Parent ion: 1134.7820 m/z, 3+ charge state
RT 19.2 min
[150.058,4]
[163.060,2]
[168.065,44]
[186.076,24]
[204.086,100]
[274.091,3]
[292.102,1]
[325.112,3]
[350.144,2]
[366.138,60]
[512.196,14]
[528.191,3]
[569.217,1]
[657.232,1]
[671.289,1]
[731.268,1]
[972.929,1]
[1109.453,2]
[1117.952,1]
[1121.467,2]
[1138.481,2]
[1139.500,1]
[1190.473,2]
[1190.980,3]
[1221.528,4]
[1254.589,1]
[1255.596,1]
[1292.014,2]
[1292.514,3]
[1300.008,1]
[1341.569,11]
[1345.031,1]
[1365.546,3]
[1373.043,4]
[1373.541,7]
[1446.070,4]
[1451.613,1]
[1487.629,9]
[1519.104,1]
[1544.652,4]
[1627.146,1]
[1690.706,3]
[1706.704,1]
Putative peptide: none found
Measured neutral mass: 3401.324 Da

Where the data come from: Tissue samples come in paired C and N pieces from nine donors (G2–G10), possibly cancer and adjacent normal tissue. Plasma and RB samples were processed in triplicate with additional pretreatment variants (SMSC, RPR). Digest: trypsin. Note that fragmentation was by HCD.